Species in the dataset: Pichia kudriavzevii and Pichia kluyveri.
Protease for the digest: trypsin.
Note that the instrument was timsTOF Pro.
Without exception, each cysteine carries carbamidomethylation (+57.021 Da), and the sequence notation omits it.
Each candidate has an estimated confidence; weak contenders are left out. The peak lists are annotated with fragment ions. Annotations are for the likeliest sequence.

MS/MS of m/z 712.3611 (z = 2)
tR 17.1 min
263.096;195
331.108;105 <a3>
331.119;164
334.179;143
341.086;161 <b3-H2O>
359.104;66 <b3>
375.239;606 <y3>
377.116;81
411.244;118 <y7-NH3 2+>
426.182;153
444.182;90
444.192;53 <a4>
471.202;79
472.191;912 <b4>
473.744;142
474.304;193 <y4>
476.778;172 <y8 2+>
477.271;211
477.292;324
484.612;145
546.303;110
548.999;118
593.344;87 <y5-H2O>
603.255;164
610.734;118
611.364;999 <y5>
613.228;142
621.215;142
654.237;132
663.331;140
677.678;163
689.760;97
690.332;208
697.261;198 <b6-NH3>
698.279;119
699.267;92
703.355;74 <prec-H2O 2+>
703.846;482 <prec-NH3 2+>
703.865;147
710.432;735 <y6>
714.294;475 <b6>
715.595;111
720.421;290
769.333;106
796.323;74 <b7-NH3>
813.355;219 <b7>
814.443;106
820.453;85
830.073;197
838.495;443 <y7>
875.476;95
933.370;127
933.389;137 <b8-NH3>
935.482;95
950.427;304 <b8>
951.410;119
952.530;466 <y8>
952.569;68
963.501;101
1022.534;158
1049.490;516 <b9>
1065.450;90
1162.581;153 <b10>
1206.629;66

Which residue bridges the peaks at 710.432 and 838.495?
Peak-to-peak difference 128.063; matches glutamine (Q), residue mass 128.059.

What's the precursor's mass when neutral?
Evaluating 2 × (m/z − 1.00728) gives 1422.708 Da.

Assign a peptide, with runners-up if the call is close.
[-17.0265]-QCSINQVHVLSR (0.99)

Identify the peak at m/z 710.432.
The peak at m/z 710.432 is y6: the last 6 residues (VHVLSR), charge 1+.

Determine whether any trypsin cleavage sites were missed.
No missed sites.